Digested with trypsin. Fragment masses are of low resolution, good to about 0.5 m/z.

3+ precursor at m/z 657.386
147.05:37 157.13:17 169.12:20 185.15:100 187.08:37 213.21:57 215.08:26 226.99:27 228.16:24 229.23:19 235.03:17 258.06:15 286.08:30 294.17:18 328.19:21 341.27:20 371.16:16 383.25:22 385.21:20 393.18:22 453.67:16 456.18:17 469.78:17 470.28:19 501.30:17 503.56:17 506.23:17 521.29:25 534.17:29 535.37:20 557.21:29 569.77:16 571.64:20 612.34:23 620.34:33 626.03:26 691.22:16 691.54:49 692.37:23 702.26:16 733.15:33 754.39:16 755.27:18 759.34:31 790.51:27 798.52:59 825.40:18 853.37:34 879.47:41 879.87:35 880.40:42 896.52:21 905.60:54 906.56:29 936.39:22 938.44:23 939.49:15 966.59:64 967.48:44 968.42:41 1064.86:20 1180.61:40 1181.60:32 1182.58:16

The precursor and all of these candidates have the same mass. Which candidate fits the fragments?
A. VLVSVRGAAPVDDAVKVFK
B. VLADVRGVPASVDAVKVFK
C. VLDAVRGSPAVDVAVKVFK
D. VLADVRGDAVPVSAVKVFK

VLDAVRGSPAVDVAVKVFK (C). b and y ions matched to peaks: 11 for A, 12 for B, 16 for C and 10 for D.

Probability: 0.99
Assigned peaks:
a2 185.15
b10 966.59
b8 798.52
b2 213.21
y8 905.60
y6 691.54
b10 M+1 967.48
y17++ 879.47
b12 1180.61
y1 147.05
y5 620.34
b12 M+1 1181.60
y8 M+1 906.56
y7 790.51
y4 521.29
y6 M+1 692.37
y18++ 936.39
y3 393.18
b3 328.19
y2 294.17